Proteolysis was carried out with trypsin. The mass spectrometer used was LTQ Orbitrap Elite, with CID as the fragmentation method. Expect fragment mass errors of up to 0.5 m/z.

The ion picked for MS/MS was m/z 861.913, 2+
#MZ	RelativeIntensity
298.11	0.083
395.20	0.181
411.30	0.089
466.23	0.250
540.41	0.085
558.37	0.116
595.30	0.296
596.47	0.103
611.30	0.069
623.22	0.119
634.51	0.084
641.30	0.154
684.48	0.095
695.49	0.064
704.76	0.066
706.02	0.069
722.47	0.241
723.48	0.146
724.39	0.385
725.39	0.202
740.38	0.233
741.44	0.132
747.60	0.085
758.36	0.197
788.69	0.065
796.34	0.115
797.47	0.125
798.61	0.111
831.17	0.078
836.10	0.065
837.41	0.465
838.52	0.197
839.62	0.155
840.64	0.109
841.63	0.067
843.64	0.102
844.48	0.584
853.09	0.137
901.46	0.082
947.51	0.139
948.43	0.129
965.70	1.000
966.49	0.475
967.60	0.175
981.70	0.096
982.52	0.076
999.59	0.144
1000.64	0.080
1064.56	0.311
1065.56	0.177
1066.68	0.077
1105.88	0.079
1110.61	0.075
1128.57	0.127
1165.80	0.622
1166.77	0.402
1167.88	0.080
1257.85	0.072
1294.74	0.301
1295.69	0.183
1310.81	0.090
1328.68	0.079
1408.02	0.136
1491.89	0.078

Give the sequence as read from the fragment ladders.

The precursor is at m/z 861.913, its charge is 2+, and its neutral mass is 1721.811 Da.

From a start of water plus a proton (19.018), the y ions read from the C-terminal end:
y? 395.20: +376.18 = a stretch of undetermined residues
y? 466.23: +71.03 = A
y? 595.30: +129.07 = E
y? 724.39: +129.09 = E
y? 837.41: +113.02 = L/I
y? 965.70: +128.29 = K/Q
y? 1064.56: +98.86 = V
y? 1165.80: +101.24 = T
y? 1294.74: +128.94 = E
From the final y ion to the whole peptide (MH+): 428.08 = a stretch of undetermined residues

Starting from a proton (1.007), the b series reads from the N-terminus:
b? 558.37: +557.36 = a stretch of undetermined residues
b? 758.36: +199.99 = a gap that could be A + E, or L/I + S, or T + V
b? 999.59: +241.23 = a gap that could be K/Q + L/I
b? 1128.57: +128.98 = E
b? 1328.68: +200.11 = a gap that could be A + E, or L/I + S, or T + V
b? 1491.89: +163.21 = Y
Step from the final b ion to the whole peptide (MH+ - H2O): 212.92 = a gap that could be G + R, or N + V

Sequence with mass gaps: <428.08>ETV(K/Q)LEEAY<212.92>. Each L may be isoleucine.

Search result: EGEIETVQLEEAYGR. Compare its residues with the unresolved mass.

EGEI accounts for the 428.08 gap (calc. 428.191).
GR accounts for the 212.92 gap (calc. 213.123).
Total: 1721.811 Da calculated, 1721.811 Da from the precursor.

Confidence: 99%
Fragment annotation: 965.70 -> y8, 1165.80 -> y10, 837.41 -> y7, 1166.77 -> y10 isotope, 724.39 -> y6, 1064.56 -> y9, 1294.74 -> y11, 595.30 -> y5, 466.23 -> y4, 740.38 -> b7-H2O, 725.39 -> y6 isotope, 838.52 -> y7 isotope, 758.36 -> b7, 1295.69 -> y11 isotope, 395.20 -> y3, 1065.56 -> y9 isotope, 641.30 -> b6-H2O, 999.59 -> b9, 947.51 -> y8-H2O, 853.09 -> precursor-H2O++, 741.44 -> b7-H2O isotope, 1128.57 -> b10, 797.47 -> y14++, 558.37 -> b5, 596.47 -> y5 isotope, 411.30 -> b4-H2O, 298.11 -> b3-H2O, 1000.64 -> b9 isotope, 1328.68 -> b12, 1491.89 -> b13, 1110.61 -> b10-H2O, 695.49 -> y12-H2O++